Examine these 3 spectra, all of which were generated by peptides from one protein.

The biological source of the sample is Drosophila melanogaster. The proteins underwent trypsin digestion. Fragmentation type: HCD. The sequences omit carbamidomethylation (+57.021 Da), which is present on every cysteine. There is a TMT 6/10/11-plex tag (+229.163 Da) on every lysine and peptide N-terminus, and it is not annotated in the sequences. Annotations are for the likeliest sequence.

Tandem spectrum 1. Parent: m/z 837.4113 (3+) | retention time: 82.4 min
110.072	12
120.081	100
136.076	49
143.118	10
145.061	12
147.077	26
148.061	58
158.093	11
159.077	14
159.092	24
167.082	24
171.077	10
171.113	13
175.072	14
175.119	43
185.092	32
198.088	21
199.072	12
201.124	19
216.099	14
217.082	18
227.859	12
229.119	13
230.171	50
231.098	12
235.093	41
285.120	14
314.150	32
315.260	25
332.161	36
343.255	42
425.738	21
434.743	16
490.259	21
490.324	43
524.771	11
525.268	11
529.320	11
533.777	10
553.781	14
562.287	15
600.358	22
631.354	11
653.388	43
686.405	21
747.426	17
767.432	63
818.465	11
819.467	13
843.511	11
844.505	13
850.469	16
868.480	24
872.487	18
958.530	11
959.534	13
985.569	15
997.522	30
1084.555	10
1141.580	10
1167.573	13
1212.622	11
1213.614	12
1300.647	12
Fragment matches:
immonium F 120.08
immonium Y 136.08
int. AV-28 143.12
int. SG 145.06
int. SS-28 147.08
y(1) 148.06
int. AS 159.08
int. PS-18 167.08
int. AV 171.11
int. SS 175.07
int. PS 185.09
int. NT-18 198.09
int. IS 201.12
int. NT 216.10
y(2)-18 217.08
cleaved tag 230.17
int. TE 231.10
y(2) 235.09
int. PSF-18 314.15
a(1) 315.26
int. PSF 332.16
b(1) 343.26
b(2) 490.32
b(3) 653.39
b(4) 767.43
b(5)-18 850.47
b(5) 868.48
b(6) 997.52
b(7) 1084.56
b(8) 1141.58
b(9) 1212.62
Best candidate: IFYNTESGASAVSSTPSFISSE
Estimated confidence: 0.99

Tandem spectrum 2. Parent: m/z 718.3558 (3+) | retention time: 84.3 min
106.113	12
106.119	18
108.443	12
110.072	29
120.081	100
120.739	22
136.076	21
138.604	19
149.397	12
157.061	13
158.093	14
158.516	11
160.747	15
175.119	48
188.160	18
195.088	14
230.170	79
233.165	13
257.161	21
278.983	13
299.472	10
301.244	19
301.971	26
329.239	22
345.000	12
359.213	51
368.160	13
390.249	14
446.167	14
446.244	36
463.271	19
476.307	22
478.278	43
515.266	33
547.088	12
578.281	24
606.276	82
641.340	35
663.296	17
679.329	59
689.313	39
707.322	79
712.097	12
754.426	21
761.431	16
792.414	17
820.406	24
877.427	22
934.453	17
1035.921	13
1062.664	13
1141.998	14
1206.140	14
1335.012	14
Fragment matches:
immonium F 120.08
immonium Y 136.08
y(1)-17 158.09
y(1) 175.12
cleaved tag 230.17
y(2)-17 257.16
b(1) 359.21
int. YGF 368.16
b(2) 446.24
y(4) 478.28
a(3) 578.28
b(3) 606.28
y(5) 641.34
a(4) 679.33
b(4)-18 689.31
b(4) 707.32
y(6) 754.43
a(5) 792.41
b(5) 820.41
b(6) 877.43
b(7) 934.45
Best candidate: ESCTIGGSGSSFIYGFVR
Estimated confidence: 0.99

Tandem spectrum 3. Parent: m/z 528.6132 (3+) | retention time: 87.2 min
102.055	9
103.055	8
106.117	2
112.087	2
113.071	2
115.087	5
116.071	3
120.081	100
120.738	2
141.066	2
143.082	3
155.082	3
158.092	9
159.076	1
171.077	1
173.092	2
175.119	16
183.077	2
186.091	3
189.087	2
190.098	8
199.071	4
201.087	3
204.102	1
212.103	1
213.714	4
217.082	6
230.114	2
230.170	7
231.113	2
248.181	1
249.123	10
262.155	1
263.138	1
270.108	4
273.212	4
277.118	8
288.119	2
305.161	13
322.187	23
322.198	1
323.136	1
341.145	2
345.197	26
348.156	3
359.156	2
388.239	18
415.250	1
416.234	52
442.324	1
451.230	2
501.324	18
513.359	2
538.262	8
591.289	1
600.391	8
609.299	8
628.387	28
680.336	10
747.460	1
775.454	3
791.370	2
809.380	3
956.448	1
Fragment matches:
immonium E 102.06
immonium R-17 112.09
int. AA-28 115.09
immonium F 120.08
int. AS-18 141.07
int. AA 143.08
y(1)-17 158.09
int. AS 159.08
int. EA-28 173.09
y(1) 175.12
int. EA-18 183.08
int. SE-28 189.09
int. SE-18 199.07
int. EA 201.09
int. AAS-18 212.10
int. SE 217.08
int. AAS 230.11
cleaved tag 230.17
int. FE-28 249.12
int. ASE-18 270.11
int. FE 277.12
int. ASE 288.12
y(2)-17 305.16
y(2) 322.19
b(1) 345.20
int. FEA 348.16
int. EAAS 359.16
a(2) 388.24
b(2) 416.23
y(3) 451.23
a(3) 501.32
y(4) 538.26
y(5)-18 591.29
a(4) 600.39
y(5) 609.30
b(4) 628.39
y(6) 680.34
a(5) 747.46
b(5) 775.45
y(7)-18 791.37
y(7) 809.38
y(8) 956.45
Best candidate: DALVFEAASEFR
Estimated confidence: 0.99

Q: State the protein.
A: Proteasome subunit beta (Prosbeta1, Q95SA6).

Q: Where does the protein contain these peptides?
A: DALVFEAASEFR (88-99), ESCTIGGSGSSFIYGFVR (138-155), IFYNTESGASAVSSTPSFISSE (203-224).

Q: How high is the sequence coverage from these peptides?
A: Residues covered: 52; residues in the protein: 224; coverage: 23%.